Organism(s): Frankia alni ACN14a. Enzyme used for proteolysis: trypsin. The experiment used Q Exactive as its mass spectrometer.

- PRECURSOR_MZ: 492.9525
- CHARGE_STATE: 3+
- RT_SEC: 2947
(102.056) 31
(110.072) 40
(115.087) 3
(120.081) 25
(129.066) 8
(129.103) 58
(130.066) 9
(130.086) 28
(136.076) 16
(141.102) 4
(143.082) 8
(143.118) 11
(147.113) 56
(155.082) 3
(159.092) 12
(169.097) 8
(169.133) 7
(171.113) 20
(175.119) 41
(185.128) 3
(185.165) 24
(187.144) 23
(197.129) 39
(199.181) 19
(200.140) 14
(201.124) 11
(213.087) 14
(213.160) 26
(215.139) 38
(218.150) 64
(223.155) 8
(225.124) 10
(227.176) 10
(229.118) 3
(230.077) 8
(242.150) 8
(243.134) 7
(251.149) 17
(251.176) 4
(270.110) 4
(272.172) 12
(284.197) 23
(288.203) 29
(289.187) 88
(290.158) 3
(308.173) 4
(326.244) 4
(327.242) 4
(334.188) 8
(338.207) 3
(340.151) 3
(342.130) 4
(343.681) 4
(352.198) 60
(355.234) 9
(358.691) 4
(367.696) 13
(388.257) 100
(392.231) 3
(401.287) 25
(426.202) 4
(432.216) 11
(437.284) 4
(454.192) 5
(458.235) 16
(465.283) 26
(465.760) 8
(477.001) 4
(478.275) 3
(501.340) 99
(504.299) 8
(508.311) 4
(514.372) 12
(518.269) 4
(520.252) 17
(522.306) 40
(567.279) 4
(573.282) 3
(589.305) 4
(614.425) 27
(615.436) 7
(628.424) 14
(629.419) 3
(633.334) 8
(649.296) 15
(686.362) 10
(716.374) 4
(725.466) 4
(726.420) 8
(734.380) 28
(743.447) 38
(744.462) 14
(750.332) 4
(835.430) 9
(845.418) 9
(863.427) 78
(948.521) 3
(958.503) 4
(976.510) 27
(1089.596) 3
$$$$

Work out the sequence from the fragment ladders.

Given a precursor m/z of 492.9525 and a charge of 3+, the neutral mass equals 1475.836 Da.

y series from the C-terminal end, starting value H2O + H+ (19.018):
y1 147.113: +128.095 = K
y2 218.150: +71.037 = A
y3 289.187: +71.037 = A
y4 388.257: +99.070 = V
y5 501.340: +113.083 = L/I
y6 614.425: +113.085 = L/I
Gap between the last y ion and the whole peptide (MH+): 862.42 = an unread stretch

Take a proton (1.007) as the start and read the b series from the N-terminus:
b2 215.139: +214.132 = a mass that would fit L/I + T
b3 352.198: +137.059 = H
b4 465.283: +113.085 = L/I
b5 522.306: +57.023 = G
b7 734.380: +212.074 = a mass that would fit D + P
b8 863.427: +129.047 = E
b9 976.510: +113.083 = L/I
b10 1089.596: +113.086 = L/I

These singly charged ions give only part of the sequence: <gap 214.132>HLG<gap 212.074>ELLVAAK. Leu and Ile weigh the same, so both are written L.

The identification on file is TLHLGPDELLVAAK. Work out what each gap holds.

TL accounts for the 214.132 gap (calc. 214.132).
PD accounts for the 212.074 gap (calc. 212.080).
The peptide's calculated mass is 1475.835 Da.

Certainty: 0.99
Fragment ions: 102.056 (Imm-E) | 110.072 (Imm-H) | 115.087 (internal-AA-CO) | 129.103 (y1-H2O) | 130.086 (y1-NH3) | 143.082 (internal-AA) | 143.118 (internal-LG-CO) | 147.113 (y1) | 155.082 (internal-GP) | 171.113 (internal-LG) | 185.165 (internal-LV-CO) | 187.144 (a2) | 197.129 (b2-H2O) | 199.181 (internal-LL-CO) | 200.140 (y2-H2O) | 201.124 (y2-NH3) | 213.087 (internal-PD) | 213.160 (internal-LV) | 215.139 (b2) | 218.150 (y2) | 223.155 (internal-LH-CO) | 225.124 (internal-EL-H2O) | 227.176 (internal-LL) | 242.150 (internal-VAA) | 243.134 (internal-EL) | 251.149 (internal-LH) | 251.176 (y5²⁺) | 270.110 (internal-GPD) | 284.197 (internal-LVA) | 289.187 (y3) | 308.173 (internal-HLG) | 326.244 (internal-LLV) | 334.188 (b3-H2O) | 342.130 (internal-PDE) | 352.198 (b3) | 355.234 (internal-LVAA) | 358.691 (b7-H2O²⁺) | 367.696 (b7²⁺) | 388.257 (y4) | 432.216 (b8²⁺) | 465.283 (b4) | 478.275 (y9²⁺) | 501.340 (y5) | 522.306 (b5) | 614.425 (y6) | 716.374 (b7-H2O) | 734.380 (b7) | 835.430 (a8) | 845.418 (b8-H2O) | 863.427 (b8) | 948.521 (a9) | 958.503 (b9-H2O) | 976.510 (b9) | 1089.596 (b10)